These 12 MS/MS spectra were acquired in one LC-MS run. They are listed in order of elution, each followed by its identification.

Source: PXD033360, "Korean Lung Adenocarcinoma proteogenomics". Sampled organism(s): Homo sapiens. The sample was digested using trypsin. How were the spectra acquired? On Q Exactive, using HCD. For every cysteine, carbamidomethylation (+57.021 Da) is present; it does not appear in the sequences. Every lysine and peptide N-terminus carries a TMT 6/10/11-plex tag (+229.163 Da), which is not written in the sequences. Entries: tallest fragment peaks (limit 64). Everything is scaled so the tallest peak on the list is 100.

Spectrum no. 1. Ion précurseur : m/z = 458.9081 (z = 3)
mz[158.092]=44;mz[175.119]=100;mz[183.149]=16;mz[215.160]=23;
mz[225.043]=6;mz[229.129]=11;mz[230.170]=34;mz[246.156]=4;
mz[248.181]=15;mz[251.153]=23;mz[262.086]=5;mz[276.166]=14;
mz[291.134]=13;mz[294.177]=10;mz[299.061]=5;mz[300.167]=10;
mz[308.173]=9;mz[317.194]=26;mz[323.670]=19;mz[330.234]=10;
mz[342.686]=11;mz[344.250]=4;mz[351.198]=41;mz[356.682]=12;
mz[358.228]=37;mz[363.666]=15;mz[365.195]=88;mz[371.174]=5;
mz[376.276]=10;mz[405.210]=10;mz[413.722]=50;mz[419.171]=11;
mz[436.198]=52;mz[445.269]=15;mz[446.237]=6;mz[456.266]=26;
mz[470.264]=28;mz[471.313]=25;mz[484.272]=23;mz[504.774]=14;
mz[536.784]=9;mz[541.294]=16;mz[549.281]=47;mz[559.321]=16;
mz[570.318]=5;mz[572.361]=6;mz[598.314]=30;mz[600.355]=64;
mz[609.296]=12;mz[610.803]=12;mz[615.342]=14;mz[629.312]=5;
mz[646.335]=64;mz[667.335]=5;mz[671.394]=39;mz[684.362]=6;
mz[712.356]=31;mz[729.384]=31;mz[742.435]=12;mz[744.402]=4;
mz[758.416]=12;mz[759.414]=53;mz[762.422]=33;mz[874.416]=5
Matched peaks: {"175.119": "y1 +R", "276.166": "y2 +T", "436.198": "y3 +C", "549.281": "y4 +L", "646.335": "y5 +P", "323.670": "y5++", "874.416": "y8 +GGN", "251.153": "b2++ +RD", "615.342": "b4 +GG", "308.173": "b4++", "729.384": "b5 +N", "365.195": "b5++", "413.722": "b6++ +P", "470.264": "b7++ +L", "158.092": "y1-NH3", "419.171": "y3-NH3", "629.312": "y5-NH3", "484.272": "b2-NH3", "541.294": "b3-NH3", "598.314": "b4-NH3", "712.356": "b5-NH3", "356.682": "b5-NH3++", "405.210": "b6-NH3++", "262.086": "int. CT", "371.174": "int. PLC", "230.170": "tag ion"}
Rank 1: RDGGNPLCTR
Assignment confidence: 99%

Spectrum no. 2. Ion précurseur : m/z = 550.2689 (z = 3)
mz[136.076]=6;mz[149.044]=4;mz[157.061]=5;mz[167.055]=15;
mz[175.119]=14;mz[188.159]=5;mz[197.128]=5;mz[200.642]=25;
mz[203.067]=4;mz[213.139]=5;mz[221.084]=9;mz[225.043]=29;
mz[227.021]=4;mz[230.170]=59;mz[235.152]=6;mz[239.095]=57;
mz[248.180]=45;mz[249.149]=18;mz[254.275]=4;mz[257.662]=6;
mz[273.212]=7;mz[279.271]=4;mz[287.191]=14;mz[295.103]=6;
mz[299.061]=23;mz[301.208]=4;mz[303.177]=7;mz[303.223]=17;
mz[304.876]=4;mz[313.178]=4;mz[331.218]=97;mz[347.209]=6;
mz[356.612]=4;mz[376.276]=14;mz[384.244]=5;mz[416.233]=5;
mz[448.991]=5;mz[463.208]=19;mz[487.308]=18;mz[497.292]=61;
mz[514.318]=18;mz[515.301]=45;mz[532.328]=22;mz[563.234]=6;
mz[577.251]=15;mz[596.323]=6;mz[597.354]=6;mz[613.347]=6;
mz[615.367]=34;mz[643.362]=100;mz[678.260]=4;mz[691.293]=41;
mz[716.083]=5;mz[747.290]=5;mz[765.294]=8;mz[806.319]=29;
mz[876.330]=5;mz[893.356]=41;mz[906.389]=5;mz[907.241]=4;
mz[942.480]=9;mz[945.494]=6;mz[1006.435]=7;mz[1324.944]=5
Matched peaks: {"303.177": "y2 +RQ", "463.208": "y3 +C", "577.251": "y4 +N", "691.293": "y5 +N", "806.319": "y6 +D", "893.356": "y7 +S", "1006.435": "y8 +L", "331.218": "b1 +T", "515.301": "b3 +PS", "643.362": "b4 +Q", "876.330": "y7-NH3", "497.292": "b3-H2O", "303.223": "a1", "487.308": "a3", "615.367": "a4", "203.067": "int. SD", "230.170": "tag ion"}
Rank 1: TPSQLSDNNCRQ
Assignment confidence: 99%

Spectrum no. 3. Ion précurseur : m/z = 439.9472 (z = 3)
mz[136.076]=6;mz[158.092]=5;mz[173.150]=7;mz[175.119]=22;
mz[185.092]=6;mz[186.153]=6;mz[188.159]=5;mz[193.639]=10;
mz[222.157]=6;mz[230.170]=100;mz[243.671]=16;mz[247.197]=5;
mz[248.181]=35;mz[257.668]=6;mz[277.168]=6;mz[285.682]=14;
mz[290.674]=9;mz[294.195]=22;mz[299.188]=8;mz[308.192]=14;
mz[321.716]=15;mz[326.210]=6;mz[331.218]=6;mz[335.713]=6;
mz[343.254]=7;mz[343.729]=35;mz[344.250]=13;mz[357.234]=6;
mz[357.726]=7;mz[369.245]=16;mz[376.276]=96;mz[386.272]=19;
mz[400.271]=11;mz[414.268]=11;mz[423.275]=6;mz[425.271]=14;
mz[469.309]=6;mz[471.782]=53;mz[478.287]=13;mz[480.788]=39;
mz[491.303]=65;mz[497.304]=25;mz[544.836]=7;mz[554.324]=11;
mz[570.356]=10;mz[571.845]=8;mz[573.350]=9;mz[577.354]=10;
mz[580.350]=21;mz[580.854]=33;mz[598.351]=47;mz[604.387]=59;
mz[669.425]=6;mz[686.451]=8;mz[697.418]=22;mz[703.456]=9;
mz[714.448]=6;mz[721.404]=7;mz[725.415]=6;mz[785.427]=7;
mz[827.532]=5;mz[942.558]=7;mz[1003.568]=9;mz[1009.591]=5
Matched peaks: {"376.276": "y1 +K", "491.303": "y2 +D", "604.387": "y3 +L", "703.456": "y4 +V", "386.272": "b1 +R", "193.639": "b1++", "257.668": "b2++ +Q", "308.192": "b3++ +T", "714.448": "b4 +V", "357.726": "b4++", "827.532": "b5 +L", "414.268": "b5++", "942.558": "b6 +D", "471.782": "b6++", "497.304": "b2-NH3", "598.351": "b3-NH3", "299.188": "b3-H2O++", "697.418": "b4-NH3", "686.451": "a4", "230.170": "tag ion"}
Rank 1: RQTVLDK
Assignment confidence: 99%

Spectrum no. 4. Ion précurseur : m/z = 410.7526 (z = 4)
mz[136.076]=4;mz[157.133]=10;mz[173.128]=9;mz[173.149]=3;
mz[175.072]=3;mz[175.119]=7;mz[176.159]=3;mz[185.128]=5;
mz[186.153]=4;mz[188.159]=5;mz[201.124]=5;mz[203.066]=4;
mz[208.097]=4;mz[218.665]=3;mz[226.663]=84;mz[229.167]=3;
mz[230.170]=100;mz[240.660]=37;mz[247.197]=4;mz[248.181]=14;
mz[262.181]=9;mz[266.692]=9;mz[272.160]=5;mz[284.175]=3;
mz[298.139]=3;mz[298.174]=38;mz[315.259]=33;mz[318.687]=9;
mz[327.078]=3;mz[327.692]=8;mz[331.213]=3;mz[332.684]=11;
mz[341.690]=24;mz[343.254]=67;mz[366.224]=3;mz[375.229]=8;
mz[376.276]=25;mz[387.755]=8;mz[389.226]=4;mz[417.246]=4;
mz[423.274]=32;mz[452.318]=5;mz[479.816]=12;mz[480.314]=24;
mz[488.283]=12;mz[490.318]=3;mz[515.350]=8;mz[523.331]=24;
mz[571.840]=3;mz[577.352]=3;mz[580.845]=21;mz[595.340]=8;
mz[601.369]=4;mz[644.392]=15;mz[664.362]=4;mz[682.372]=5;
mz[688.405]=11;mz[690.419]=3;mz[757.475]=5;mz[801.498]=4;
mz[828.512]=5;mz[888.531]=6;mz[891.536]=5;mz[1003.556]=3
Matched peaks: {"376.276": "y1 +K", "266.692": "y2++ +R", "331.213": "y3++ +E", "387.755": "y4++ +I", "423.274": "y5++ +A", "479.816": "y6++ +L", "523.331": "y7++ +S", "580.845": "y8++ +D", "343.254": "b1 +L", "480.314": "b2 +H", "240.660": "b2++", "595.340": "b3 +D", "298.174": "b3++", "682.372": "b4 +S", "341.690": "b4++", "515.350": "y2-NH3", "644.392": "y3-NH3", "757.475": "y4-NH3", "828.512": "y5-NH3", "571.840": "y8-H2O++", "664.362": "b4-H2O", "332.684": "b4-H2O++", "389.226": "b5-H2O++", "315.259": "a1", "452.318": "a2", "157.133": "int. LA-CO", "173.128": "int. SL-CO", "175.072": "int. DS-CO", "185.128": "int. LA", "201.124": "int. SL", "203.066": "int. DS", "272.160": "int. SLA", "230.170": "tag ion"}
Rank 1: LHDSLAIERK
Assignment confidence: 99%

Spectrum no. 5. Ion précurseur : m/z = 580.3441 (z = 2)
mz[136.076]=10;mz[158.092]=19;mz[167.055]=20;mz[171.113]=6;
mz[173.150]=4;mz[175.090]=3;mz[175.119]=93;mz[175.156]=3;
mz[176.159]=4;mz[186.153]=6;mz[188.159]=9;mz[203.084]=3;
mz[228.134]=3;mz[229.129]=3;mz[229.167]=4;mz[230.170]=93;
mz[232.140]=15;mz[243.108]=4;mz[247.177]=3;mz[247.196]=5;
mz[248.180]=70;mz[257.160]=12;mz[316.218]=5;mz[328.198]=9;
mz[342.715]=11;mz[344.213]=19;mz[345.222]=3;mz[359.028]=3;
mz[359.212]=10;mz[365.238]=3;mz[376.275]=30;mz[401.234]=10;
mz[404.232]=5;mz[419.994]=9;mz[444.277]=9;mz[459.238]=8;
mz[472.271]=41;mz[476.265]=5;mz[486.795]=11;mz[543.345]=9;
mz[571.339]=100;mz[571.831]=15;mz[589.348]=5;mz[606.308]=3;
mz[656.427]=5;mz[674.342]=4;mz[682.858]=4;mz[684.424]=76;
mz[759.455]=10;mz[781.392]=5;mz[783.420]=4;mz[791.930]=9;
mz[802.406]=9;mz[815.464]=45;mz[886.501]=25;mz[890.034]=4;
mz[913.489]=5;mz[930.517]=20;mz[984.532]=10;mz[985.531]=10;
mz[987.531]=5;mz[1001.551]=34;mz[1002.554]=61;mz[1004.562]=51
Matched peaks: {"175.119": "y1 +R", "345.222": "y3 +AV", "476.265": "y4 +M", "589.348": "y5 +I", "759.455": "y7 +AV", "344.213": "b1 +N", "401.234": "b2 +G", "472.271": "b3 +A", "571.339": "b4 +V", "684.424": "b5 +I", "815.464": "b6 +M", "886.501": "b7 +A", "158.092": "y1-NH3", "257.160": "y2-NH3", "328.198": "y3-NH3", "459.238": "y4-NH3", "316.218": "a1", "444.277": "a3", "543.345": "a4", "656.427": "a5", "571.831": "prec-NH3++", "171.113": "int. AV", "175.090": "int. MA-CO", "203.084": "int. MA", "228.134": "int. GAV", "230.170": "tag ion"}
Rank 1: NGAVIMAVR
Assignment confidence: 99%

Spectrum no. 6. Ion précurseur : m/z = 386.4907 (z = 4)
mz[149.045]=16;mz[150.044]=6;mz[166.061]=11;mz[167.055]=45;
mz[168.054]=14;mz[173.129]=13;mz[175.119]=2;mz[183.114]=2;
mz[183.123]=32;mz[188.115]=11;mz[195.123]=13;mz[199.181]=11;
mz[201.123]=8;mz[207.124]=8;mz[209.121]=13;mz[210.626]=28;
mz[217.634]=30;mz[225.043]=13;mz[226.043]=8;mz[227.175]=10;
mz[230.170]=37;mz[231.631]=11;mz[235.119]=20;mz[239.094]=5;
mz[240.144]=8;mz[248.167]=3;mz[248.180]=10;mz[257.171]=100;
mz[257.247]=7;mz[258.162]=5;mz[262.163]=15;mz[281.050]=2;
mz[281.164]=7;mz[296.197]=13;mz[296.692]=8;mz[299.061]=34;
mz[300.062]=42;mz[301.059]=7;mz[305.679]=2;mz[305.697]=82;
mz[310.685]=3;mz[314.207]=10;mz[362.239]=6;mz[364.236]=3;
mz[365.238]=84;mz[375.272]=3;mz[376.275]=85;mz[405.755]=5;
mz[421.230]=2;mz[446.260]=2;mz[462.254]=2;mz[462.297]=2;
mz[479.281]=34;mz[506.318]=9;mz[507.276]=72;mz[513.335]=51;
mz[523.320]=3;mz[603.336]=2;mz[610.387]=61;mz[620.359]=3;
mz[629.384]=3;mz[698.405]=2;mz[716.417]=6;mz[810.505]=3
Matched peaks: {"376.275": "y1 +K", "513.335": "y2 +H", "257.171": "y2++", "610.387": "y3 +P", "305.697": "y3++", "362.239": "y4++ +L", "810.505": "y5 +S", "405.755": "y5++", "462.297": "y6++ +L", "507.276": "b2 +NY", "620.359": "b3 +L", "603.336": "b3-NH3", "716.417": "b4-NH3", "479.281": "a2", "173.129": "int. LS-CO", "183.114": "int. LS-H2O", "199.181": "int. LL-CO", "201.123": "int. LS", "207.124": "int. PH-CO", "227.175": "int. LL", "235.119": "int. PH", "296.197": "int. LLS-H2O", "314.207": "int. LLS", "230.170": "tag ion"}
Rank 1: NYLLSLPHK
Assignment confidence: 99%

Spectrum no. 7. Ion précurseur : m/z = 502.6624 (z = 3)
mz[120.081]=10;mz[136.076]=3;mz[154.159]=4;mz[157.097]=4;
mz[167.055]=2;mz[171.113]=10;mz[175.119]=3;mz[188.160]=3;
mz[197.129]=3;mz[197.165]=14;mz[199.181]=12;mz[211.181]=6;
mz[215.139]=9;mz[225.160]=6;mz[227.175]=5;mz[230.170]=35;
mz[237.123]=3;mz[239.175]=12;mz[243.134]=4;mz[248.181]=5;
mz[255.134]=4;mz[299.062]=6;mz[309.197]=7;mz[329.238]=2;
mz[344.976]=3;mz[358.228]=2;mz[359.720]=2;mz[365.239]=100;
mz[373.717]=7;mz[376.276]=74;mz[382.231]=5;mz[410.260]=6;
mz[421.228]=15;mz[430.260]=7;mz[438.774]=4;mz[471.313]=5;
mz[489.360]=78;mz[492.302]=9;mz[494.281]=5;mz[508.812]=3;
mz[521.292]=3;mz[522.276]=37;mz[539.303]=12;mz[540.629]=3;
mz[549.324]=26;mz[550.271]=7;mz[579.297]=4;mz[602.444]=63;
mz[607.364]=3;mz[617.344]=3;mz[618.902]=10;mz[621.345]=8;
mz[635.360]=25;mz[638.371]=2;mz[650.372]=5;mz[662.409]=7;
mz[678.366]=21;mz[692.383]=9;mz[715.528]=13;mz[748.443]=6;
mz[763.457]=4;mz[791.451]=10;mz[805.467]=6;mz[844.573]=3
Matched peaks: {"376.276": "y1 +K", "489.360": "y2 +L", "602.444": "y3 +L", "715.528": "y4 +L", "844.573": "y5 +E", "662.409": "b4", "791.451": "b5 +E", "763.457": "a5", "136.076": "Imm-Y", "230.170": "tag ion"}
Rank 1: LGVYELLLK
Assignment confidence: 98%

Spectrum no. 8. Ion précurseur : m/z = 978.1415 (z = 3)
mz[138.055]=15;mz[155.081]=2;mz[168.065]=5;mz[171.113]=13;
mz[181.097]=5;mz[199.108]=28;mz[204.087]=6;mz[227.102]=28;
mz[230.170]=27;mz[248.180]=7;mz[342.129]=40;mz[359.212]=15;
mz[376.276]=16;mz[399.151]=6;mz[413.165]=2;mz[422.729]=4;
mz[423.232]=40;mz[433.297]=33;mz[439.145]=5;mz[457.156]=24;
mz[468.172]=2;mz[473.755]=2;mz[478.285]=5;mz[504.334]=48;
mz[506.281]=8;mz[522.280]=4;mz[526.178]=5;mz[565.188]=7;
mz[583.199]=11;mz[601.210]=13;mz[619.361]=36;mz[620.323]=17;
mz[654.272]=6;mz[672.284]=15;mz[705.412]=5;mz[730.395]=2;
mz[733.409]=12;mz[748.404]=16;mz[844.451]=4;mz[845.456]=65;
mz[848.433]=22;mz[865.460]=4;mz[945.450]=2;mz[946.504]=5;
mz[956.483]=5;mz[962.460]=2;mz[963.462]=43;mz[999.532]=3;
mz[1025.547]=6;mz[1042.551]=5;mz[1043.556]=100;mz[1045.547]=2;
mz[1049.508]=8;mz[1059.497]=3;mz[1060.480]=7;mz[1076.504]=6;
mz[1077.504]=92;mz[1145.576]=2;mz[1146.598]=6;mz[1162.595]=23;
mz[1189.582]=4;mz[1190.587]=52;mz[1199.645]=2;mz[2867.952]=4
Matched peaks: {"376.276": "y1 +K", "433.297": "y2 +G", "504.334": "y3 +A", "619.361": "y4 +D", "748.404": "y5 +E", "845.456": "y6 +P", "423.232": "y6++", "946.504": "y7 +T", "473.755": "y7++", "1043.556": "y8 +P", "522.280": "y8++", "1199.645": "y10 +GV", "359.212": "b1 +E", "506.281": "b2 +F", "620.323": "b3 +N", "733.409": "b4 +L", "848.433": "b5 +D", "963.462": "b6 +D", "1077.504": "b7 +N", "1190.587": "b8 +I", "730.395": "y5-H2O", "1025.547": "y8-H2O", "945.450": "b6-H2O", "1059.497": "b7-H2O", "1060.480": "b7-NH3", "478.285": "a2", "705.412": "a4", "1049.508": "a7", "1162.595": "a8", "171.113": "int. PT-CO", "181.097": "int. PT-H2O", "199.108": "int. PT", "227.102": "int. PE", "342.129": "int. PED", "413.165": "int. PEDA", "457.156": "int. PEDD", "601.210": "int. PEDDSG", "230.170": "tag ion"}
Rank 1: EFNLDDNIPEDDSGVPTPEDAGK
Assignment confidence: 99%

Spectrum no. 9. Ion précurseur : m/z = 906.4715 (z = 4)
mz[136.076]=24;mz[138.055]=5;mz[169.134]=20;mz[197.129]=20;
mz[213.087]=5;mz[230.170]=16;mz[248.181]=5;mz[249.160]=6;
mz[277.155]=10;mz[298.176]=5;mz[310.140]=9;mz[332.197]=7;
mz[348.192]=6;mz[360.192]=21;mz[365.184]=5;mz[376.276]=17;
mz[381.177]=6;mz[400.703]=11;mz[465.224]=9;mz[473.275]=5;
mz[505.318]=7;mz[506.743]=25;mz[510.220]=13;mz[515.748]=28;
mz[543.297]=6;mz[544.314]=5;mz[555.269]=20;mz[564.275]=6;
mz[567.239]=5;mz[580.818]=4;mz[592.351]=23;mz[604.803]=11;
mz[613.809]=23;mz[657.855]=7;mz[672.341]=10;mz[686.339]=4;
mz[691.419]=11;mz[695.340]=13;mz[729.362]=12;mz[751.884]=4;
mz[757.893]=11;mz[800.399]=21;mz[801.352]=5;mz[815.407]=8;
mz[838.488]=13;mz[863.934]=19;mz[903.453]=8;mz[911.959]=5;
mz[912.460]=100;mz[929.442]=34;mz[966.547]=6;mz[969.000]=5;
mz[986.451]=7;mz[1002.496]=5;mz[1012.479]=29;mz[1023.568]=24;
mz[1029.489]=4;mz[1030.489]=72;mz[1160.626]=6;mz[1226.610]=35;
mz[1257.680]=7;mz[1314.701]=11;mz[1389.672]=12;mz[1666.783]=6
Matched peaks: {"376.276": "y1 +K", "505.318": "y2 +E", "592.351": "y3 +S", "691.419": "y4 +V", "838.488": "y5 +F", "966.547": "y6 +Q", "1023.568": "y7 +G", "1160.626": "y8 +H", "580.818": "y8++", "1257.680": "y9 +P", "1314.701": "y10 +G", "657.855": "y10++", "757.893": "y12++ +AE", "815.407": "y13++ +D", "863.934": "y14++ +P", "912.460": "y15++ +P", "969.000": "y16++ +L", "543.297": "b3 +SPE", "672.341": "b4 +E", "729.362": "b5 +G", "800.399": "b6 +A", "929.442": "b7 +E", "1030.489": "b8 +T", "1226.610": "b10 +PV", "1389.672": "b11 +Y", "903.453": "y15-H2O++", "1012.479": "b8-H2O", "1002.496": "a8", "169.134": "int. PV-CO", "197.129": "int. PV", "213.087": "int. PD", "249.160": "int. YL-CO", "277.155": "int. YL", "298.176": "int. TPV", "310.140": "int. PPD", "348.192": "int. YLA", "360.192": "int. PVY", "381.177": "int. PPDA", "473.275": "int. PVYL", "510.220": "int. PPDAE", "544.314": "int. PVYLA", "567.239": "int. PPDAEG", "136.076": "Imm-Y", "230.170": "tag ion"}
Rank 1: SPEEGAETPVYLALLPPDAEGPHGQFVSEK
Assignment confidence: 99%

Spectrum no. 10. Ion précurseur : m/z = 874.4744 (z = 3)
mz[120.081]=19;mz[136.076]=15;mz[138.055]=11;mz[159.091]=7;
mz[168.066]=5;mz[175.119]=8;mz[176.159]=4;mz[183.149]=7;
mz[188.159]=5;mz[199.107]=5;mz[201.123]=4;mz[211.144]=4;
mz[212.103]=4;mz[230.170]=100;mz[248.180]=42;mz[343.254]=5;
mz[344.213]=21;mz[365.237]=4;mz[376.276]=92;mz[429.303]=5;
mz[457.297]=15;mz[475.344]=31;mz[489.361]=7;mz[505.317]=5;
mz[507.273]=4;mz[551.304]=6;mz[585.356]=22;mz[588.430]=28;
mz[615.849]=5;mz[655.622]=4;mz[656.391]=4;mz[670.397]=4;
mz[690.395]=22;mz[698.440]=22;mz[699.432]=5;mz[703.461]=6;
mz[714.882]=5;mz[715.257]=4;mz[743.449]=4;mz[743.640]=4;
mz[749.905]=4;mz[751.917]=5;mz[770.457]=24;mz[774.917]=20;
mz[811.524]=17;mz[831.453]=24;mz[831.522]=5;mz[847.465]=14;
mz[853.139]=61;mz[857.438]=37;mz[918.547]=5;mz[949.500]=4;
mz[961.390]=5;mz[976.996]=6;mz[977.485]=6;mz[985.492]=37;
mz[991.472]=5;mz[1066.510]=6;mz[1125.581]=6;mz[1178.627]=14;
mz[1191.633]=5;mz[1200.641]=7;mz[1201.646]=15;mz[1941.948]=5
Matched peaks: {"376.276": "y1 +K", "475.344": "y2 +V", "588.430": "y3 +I", "703.461": "y4 +D", "918.547": "y6 +SQ", "1178.627": "y8 +EM", "774.917": "y11++ +RVD", "344.213": "b1 +N", "457.297": "b2 +L", "585.356": "b3 +Q", "698.440": "b4 +L", "811.524": "b5 +L", "429.303": "a2", "853.139": "prec-CH4SO+++", "230.170": "tag ion"}
Rank 1: NLQLLM(ox)DRVDEMSQDIVK
Assignment confidence: 95%

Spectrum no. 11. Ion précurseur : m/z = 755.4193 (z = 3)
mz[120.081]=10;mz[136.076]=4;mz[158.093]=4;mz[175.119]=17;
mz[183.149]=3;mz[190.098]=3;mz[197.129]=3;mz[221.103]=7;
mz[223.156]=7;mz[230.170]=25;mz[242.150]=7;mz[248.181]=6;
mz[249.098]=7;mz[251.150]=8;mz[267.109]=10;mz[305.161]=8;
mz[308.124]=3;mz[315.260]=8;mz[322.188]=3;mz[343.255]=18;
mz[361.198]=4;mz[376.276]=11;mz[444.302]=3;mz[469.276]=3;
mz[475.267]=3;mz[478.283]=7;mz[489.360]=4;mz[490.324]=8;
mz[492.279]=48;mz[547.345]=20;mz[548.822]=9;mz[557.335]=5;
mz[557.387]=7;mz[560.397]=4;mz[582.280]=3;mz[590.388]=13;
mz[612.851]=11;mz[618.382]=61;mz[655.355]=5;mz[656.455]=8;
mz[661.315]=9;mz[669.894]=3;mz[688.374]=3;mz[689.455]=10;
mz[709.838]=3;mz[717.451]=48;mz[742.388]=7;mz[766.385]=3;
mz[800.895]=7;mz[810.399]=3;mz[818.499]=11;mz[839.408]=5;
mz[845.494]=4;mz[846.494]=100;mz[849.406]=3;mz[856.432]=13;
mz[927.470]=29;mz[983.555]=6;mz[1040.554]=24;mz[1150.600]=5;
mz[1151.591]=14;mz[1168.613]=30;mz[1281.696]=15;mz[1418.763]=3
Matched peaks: {"175.119": "y1 +R", "322.188": "y2 +F", "655.355": "y5 +YGL", "742.388": "y6 +S", "856.432": "y7 +N", "927.470": "y8 +A", "1040.554": "y9 +L", "1168.613": "y10 +Q", "1281.696": "y11 +L", "1418.763": "y12 +H", "343.255": "b1 +L", "490.324": "b2 +F", "547.345": "b3 +G", "618.382": "b4 +A", "717.451": "b5 +V", "846.494": "b6 +E", "983.555": "b7 +H", "492.279": "b7++", "548.822": "b8++ +L", "612.851": "b9++ +Q", "158.093": "y1-NH3", "305.161": "y2-NH3", "475.267": "y4-NH3", "839.408": "y7-NH3", "1150.600": "y10-H2O", "1151.591": "y10-NH3", "315.260": "a1", "590.388": "a4", "689.455": "a5", "818.499": "a6", "223.156": "int. HL-CO", "242.150": "int. LQ", "249.098": "int. EH-H2O", "251.150": "int. HL", "267.109": "int. EH", "308.124": "int. SYG", "120.081": "Imm-F", "136.076": "Imm-Y", "230.170": "tag ion"}
Rank 1: LFGAVEHLQLANSYGLFR
Assignment confidence: 99%

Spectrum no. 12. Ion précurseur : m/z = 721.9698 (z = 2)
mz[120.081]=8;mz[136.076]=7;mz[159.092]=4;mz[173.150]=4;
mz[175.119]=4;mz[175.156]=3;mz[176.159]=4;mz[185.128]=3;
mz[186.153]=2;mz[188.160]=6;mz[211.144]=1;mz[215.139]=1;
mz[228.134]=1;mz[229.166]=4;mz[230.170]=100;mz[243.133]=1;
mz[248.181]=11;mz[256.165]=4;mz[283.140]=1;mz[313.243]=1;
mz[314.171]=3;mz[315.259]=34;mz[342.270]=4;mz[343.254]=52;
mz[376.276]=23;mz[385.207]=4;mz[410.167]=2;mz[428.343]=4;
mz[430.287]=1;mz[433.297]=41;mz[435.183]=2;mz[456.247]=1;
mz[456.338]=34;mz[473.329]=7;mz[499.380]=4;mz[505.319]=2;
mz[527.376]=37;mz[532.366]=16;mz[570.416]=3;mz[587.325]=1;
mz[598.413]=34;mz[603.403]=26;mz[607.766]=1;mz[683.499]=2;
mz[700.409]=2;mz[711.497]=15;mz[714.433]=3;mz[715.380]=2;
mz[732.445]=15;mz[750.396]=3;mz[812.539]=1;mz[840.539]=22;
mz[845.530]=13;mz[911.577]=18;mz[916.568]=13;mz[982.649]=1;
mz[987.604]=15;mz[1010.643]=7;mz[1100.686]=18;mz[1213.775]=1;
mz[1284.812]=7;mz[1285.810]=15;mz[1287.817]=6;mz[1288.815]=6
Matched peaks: {"376.276": "y1 +K", "433.297": "y2 +G", "532.366": "y3 +V", "603.403": "y4 +A", "732.445": "y5 +E", "845.530": "y6 +L", "916.568": "y7 +A", "987.604": "y8 +A", "1100.686": "y9 +L", "343.254": "b1 +I", "456.338": "b2 +L", "527.376": "b3 +A", "598.413": "b4 +A", "711.497": "b5 +L", "840.539": "b6 +E", "911.577": "b7 +A", "1010.643": "b8 +V", "714.433": "y5-H2O", "315.259": "a1", "428.343": "a2", "499.380": "a3", "570.416": "a4", "683.499": "a5", "812.539": "a6", "982.649": "a8", "185.128": "int. LA", "215.139": "int. LE-CO", "228.134": "int. AVG", "243.133": "int. LE", "256.165": "int. LAA", "314.171": "int. ALE", "385.207": "int. AALE", "230.170": "tag ion"}
Rank 1: ILAALEAVGK
Assignment confidence: 99%